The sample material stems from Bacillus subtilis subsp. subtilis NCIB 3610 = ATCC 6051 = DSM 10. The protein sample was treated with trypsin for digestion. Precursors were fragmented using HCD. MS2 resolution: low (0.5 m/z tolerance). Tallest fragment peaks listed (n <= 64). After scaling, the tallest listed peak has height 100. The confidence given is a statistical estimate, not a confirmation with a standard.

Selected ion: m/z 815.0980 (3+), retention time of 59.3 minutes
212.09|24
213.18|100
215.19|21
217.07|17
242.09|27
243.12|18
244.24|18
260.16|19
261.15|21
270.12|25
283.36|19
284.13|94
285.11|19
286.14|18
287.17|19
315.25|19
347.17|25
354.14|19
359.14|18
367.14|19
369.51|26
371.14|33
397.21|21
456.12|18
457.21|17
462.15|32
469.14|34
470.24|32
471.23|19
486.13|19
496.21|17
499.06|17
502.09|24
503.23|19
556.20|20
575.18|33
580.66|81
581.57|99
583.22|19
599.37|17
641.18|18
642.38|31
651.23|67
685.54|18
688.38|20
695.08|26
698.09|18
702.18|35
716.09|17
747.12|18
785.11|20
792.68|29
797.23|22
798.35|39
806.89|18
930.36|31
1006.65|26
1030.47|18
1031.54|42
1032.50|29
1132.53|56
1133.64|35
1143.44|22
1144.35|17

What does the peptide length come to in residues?
Its length is 23 residues.

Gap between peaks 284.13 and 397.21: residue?
Gap of 113.08 observed, consistent with residue mass 113.08 for leucine or isoleucine (L/I).

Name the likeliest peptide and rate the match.
- VIALTFDDGPNPATTNQILDSLK, very high, 99%

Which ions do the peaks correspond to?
{"260.16": "y2+", "347.17": "y3+", "462.15": "y4+", "575.18": "y5+", "688.38": "y6+", "930.36": "y8+", "1031.54": "y9+", "1132.53": "y10+", "651.23": "y12++", "785.11": "y15++", "213.18": "b2+", "284.13": "b3+", "397.21": "b4+", "1143.44": "b11+", "242.09": "y2-H2O+", "798.35": "y7-H2O+", "1032.50": "y9+ M+1", "1133.64": "y10+ M+1", "1144.35": "b11+ M+1"}